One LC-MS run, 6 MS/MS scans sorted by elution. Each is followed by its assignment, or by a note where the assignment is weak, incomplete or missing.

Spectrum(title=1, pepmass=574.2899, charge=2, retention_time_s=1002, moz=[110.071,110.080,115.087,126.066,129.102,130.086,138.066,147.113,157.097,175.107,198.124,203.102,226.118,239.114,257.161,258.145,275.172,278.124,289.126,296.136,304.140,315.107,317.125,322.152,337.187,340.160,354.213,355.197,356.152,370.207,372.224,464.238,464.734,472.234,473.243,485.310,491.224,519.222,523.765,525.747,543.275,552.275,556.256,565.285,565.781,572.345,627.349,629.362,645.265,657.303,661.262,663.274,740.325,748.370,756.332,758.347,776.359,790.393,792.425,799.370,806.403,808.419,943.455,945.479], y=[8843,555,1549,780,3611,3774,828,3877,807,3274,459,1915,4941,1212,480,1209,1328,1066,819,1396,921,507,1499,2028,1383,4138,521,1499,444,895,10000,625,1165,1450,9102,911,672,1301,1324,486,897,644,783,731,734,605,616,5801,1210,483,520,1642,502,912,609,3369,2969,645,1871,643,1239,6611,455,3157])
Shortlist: no confident match

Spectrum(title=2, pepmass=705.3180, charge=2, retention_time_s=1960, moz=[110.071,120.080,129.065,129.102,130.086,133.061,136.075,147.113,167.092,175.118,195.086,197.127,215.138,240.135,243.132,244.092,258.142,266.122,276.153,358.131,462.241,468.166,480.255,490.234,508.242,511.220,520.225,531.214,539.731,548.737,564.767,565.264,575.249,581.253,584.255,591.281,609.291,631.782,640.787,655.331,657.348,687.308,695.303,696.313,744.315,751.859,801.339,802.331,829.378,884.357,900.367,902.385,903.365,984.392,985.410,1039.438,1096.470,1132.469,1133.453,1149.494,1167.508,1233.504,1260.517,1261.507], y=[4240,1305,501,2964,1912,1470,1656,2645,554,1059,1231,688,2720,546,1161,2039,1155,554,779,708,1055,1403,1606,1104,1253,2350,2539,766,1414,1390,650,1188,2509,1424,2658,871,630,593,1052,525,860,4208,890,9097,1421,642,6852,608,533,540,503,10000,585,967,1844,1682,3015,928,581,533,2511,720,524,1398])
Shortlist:
#1 ELAGHTGYLSCCR (prob. 0.99)
Chemical formula: C58H92N18O19S2
Calculated mass: 1408.6228 Da
Mass error: -0.9 ppm
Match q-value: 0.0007
Stretches of unproven order: S10-C12
Identified fragments: 175.118 y1+ +R | 468.166 y4+ +SCC | 581.253 y5+ +L | 744.315 y6+ +Y | 801.339 y7+ +G | 902.385 y8+ +T | 1039.438 y9+ +H | 520.225 y9++ | 1096.470 y10+ +G | 548.737 y10++ | 1167.508 y11+ +A | 584.255 y11++ | 640.787 y12++ +L | 243.132 b2+ +EL | 508.242 b5+ +AGH | 609.291 b6+ +T | 829.378 b8+ +GY | 511.220 y9-H2O++ | 539.731 y10-H2O++ | 1149.494 y11-H2O+ | 575.249 y11-H2O++ | 631.782 y12-H2O++ | 490.234 b5-H2O+ | 591.281 b6-H2O+ | 215.138 a2+ | 480.255 a5+ | 696.313 p-H2O++ | 129.065 AG internal | 167.092 GH-CO internal | 195.086 GH internal | 266.122 AGH internal | 110.071 H immonium | 136.075 Y immonium

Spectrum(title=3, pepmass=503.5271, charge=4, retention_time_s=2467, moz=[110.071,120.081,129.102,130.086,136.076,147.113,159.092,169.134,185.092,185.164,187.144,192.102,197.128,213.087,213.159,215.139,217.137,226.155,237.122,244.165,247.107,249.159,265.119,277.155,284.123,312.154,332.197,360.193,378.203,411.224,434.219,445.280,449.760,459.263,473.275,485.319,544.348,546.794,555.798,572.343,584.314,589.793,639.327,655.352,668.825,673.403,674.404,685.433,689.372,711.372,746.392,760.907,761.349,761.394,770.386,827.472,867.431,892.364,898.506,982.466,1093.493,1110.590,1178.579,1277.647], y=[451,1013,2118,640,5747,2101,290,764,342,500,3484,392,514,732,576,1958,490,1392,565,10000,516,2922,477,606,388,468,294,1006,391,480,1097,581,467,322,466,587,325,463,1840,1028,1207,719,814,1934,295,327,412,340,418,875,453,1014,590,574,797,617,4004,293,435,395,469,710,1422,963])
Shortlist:
#1 LYTLVLT(-18.01)DPDAPSRKDPK (prob. 0.65)
#2 LYTLVLTD(-18.01)PDAPSRKDPK (prob. 0.25)
Too few site-determining ions to place the modification firmly.
Identified fragments (best match): 147.113 y1+ +K | 244.165 y2+ +P | 827.472 y7+ | 898.506 y8+ +A | 449.760 y8++ | 1110.590 y10+ +PD | 555.798 y10++ | 711.372 y13++ +LT(-18.01)D | 760.907 y14++ +V | 277.155 b2+ +LY | 378.203 b3+ +T | 129.102 y1-H2O+ | 130.086 y1-NH3+ | 226.155 y2-H2O+ | 546.794 y10-H2O++ | 360.193 b3-H2O+ | 473.275 b4-H2O+ | 572.343 b5-H2O+ | 685.433 b6-H2O+ | 249.159 a2+ | 169.134 LT(-18.01)-CO internal | 185.092 PS internal | 185.164 LV-CO internal | 187.144 TL-CO internal | 197.128 LT(-18.01) internal | 213.087 DP internal | 213.159 LV internal | 215.139 TL internal | 237.122 YT-CO internal | 247.107 YT-H2O internal | 265.119 YT internal | 284.123 PDA internal | 312.154 LT(-18.01)D internal | 411.224 VLT(-18.01)D internal | 584.314 PSRKD internal | 136.076 Y immonium

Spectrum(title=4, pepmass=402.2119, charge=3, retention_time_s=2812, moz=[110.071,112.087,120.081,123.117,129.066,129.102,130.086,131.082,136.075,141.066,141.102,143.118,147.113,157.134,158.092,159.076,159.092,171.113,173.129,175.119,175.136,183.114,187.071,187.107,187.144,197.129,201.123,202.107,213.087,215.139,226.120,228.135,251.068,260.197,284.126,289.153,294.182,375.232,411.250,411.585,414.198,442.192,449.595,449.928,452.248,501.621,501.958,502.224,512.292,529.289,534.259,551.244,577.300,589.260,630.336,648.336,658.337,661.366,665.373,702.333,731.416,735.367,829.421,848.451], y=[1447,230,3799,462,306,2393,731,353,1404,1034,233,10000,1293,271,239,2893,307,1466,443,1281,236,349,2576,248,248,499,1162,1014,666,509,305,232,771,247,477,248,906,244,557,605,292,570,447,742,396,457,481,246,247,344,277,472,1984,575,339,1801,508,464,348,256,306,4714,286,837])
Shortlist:
#1 GLGEISAAT(-18.01)EFK (prob. 0.65)
#2 GLGEISAATE(-18.01)FK (prob. 0.25)
Too few site-determining ions to place the modification firmly.
Identified fragments (best match): 147.113 y1+ +K | 294.182 y2+ +F | 577.300 y5+ +AT(-18.01)E | 289.153 y5++ | 648.336 y6+ +A | 735.367 y7+ +S | 848.451 y8+ +I | 171.113 b2+ +GL | 228.135 b3+ +G | 129.102 y1-H2O+ | 130.086 y1-NH3+ | 452.248 b5-H2O+ | 143.118 a2+ | 131.082 SA-CO internal | 141.066 SA-H2O internal | 159.076 SA internal | 173.129 IS-CO internal | 183.114 IS-H2O internal | 187.071 GE internal | 201.123 IS internal | 213.087 T(-18.01)E internal | 226.120 AAT(-18.01) internal | 284.126 AT(-18.01)E internal | 120.081 F immonium

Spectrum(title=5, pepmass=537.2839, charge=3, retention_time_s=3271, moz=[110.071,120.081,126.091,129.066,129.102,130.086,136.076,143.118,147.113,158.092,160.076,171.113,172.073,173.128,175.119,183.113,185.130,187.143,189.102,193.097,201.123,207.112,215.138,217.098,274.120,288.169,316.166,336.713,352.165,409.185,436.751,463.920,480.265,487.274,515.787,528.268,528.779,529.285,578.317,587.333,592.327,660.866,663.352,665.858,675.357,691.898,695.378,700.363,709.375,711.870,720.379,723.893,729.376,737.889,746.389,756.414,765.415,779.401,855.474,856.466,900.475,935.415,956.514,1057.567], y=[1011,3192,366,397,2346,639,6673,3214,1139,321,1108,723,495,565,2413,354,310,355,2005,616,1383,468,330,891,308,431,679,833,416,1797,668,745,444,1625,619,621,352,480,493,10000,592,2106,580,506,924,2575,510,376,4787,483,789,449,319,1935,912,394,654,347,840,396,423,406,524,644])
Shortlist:
#1 GYS(-18.01)FVTTAEREIVR (prob. 0.90)
Chemical formula: C72H112N20O22
Calculated mass: 1608.8260 Da
Mass error: +2.4 ppm
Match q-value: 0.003
Stretches of unproven order: G1-Y2, V5-T6, A8-E9, R10-V13
Identified fragments: 175.119 y1+ +R | 336.713 y5++ | 436.751 y7++ +AE | 487.274 y8++ +T | 587.333 y10++ +VT | 660.866 y11++ +F | 695.378 y12++ +S(-18.01) | 463.920 y12+++ | 158.092 y1-NH3+ | 855.474 y7-NH3+ | 956.514 y8-NH3+ | 1057.567 y9-NH3+ | 529.285 y9-NH3++ | 193.097 a2+ | 173.128 VT-CO internal | 183.113 VT-H2O internal | 189.102 S(-18.01)F-CO internal | 201.123 VT internal | 217.098 S(-18.01)F internal | 316.166 S(-18.01)FV internal | 120.081 F immonium | 136.076 Y immonium

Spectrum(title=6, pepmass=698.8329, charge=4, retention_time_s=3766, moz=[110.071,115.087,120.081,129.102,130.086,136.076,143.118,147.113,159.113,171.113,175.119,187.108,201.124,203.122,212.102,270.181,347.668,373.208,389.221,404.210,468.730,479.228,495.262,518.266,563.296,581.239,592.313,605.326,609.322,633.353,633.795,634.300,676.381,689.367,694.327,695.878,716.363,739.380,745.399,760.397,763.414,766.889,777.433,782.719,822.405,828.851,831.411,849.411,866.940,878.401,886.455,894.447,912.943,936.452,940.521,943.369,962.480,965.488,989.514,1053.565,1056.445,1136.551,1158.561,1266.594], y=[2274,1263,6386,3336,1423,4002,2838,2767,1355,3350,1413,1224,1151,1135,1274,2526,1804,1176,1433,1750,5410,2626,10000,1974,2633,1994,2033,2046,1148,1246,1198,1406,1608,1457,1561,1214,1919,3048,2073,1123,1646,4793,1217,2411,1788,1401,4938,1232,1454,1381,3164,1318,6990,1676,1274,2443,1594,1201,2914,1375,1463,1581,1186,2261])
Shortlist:
#1 HTGPGILSMANAGPNTN(+0.98)GSQFFIC(+57.02)TAK (prob. 0.60)
#2 HTGPGILSMANAGPN(+0.98)TNGSQFFIC(+57.02)TAK (prob. 0.15)
#3 HTGPGILSMAN(+0.98)AGPNTNGSQFFIC(+57.02)TAK (prob. 0.10)
Too few site-determining ions to place the modification firmly.
Identified fragments (best match): 147.113 y1+ +K | 479.228 y4+ +C(+57.02)TA | 592.313 y5+ +I | 739.380 y6+ +F | 886.455 y7+ +F | 1158.561 y10+ +GSQ | 563.296 b6+ | 676.381 b7+ +L | 763.414 b8+ +S | 894.447 b9+ +M | 965.488 b10+ +A | 129.102 y1-H2O+ | 130.086 y1-NH3+ | 201.124 y2-NH3+ | 745.399 b8-H2O+ | 373.208 b8-H2O++ | 694.327 p-H2O++++ | 212.102 GPG internal | 110.071 H immonium | 120.081 F immonium

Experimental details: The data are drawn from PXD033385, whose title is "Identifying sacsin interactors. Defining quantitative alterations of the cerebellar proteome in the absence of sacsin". Species in the dataset: Homo sapiens and Mus musculus. Recorded for this sample: strain: C57BL/6; material: cerebellum; genotype: Sacs knockout; extract: whole tissue lysate (8 M urea); method: Orbitrap Exploris 480. For digestion, trypsin was used. Fragmentation by HCD.